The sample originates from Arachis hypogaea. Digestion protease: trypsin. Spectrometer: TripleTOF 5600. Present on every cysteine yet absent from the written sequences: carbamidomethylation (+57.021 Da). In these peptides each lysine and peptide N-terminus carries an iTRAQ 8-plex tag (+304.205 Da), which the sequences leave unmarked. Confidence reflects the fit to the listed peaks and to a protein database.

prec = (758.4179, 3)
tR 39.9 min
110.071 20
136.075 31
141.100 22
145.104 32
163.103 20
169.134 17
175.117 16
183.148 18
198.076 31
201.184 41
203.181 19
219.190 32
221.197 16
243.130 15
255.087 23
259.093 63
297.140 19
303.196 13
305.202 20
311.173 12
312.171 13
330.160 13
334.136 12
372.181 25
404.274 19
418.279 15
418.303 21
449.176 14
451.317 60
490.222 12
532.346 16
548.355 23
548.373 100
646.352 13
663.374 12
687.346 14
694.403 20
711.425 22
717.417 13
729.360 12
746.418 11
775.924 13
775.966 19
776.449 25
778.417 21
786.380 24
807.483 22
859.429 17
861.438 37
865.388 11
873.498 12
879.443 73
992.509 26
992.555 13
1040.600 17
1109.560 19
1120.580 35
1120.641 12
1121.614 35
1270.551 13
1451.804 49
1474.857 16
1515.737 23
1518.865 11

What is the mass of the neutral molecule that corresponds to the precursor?
Take the m/z, subtract 1.00728, multiply what remains by 3, and you get 2272.232 Da.

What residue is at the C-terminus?
Lysine, K.

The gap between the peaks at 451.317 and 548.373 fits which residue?
The residue mass of proline (P) is 97.053, which matches the gap of 97.056.

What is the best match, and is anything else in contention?
INMDTIQIESLYPK
Confidence: high

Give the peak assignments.
immonium Y at 136.075 | b1 at 418.303 | y1 at 451.317 | b2 at 532.346 | y2 at 548.373 | b3-NH3 at 646.352 | b3 at 663.374 | y3-NH3 at 694.403 | y3 at 711.425 | b4 at 778.417 | y4-NH3 at 807.483 | b5-H2O at 861.438 | b5 at 879.443 | b6 at 992.555 | y6 at 1040.600 | b7 at 1120.580